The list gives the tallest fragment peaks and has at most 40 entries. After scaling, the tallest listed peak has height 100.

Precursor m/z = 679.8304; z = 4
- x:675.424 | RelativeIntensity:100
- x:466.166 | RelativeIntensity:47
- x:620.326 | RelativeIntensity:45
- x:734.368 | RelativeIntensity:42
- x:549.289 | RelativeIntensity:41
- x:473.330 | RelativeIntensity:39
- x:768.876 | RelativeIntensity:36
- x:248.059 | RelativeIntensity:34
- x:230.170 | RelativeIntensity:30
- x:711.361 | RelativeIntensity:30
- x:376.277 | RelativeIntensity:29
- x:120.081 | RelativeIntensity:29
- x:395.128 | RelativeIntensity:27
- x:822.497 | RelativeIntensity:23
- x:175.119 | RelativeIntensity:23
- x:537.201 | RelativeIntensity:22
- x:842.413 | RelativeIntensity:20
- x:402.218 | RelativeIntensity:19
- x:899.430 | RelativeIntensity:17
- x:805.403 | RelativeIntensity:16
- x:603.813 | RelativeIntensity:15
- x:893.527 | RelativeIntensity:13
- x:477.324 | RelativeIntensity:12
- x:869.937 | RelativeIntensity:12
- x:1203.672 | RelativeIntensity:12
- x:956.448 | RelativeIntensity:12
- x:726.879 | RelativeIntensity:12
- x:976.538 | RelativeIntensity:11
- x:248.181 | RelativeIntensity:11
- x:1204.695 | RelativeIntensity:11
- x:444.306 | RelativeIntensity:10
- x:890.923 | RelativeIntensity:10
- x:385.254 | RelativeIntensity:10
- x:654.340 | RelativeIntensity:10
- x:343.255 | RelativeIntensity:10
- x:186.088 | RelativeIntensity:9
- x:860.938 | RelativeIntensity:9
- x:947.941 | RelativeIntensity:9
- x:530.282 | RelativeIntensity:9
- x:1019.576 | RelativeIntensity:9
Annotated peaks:
- 175.119: y1
- 444.306: y3
- 530.282: y9^2+
- 603.813: y10^2+
- 654.340: y11^2+
- 711.361: y12^2+
- 768.876: y13^2+
- 842.413: y14^2+
- 899.430: y15^2+
- 956.448: y16^2+
- 402.218: b2
- 549.289: b3
- 620.326: b4
- 734.368: b5
- 805.403: b6
- 890.923: y15-NH3^2+
- 947.941: y16-NH3^2+
- 186.088: internal AN
- 120.081: F immonium
- 230.170: whole tag
Call: (+229.16)-GDFANANNFDNTFGQVSEDLRR (confidence 0.99)
Precursor mass error: +3.1 ppm
Intensity explained: 49%
Backbone bonds with an ion: 14 of 21
Source protein: Fibrinogen alpha chain (Fga, P06399)
Position in protein: 116-137
Observed mass: 2715.292 Da
Order taken from the database: G1-D2, G14-D19, L20-R21

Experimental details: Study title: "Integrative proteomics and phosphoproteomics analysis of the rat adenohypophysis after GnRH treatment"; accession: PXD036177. Sample from Rattus norvegicus. Sample conditions: material: adenohypophysis; multiplexed conditions: negative control and GnRH (gonadorelin) treated. The enzyme used for digestion was trypsin. Data were collected with HCD fragmentation on Q Exactive HF.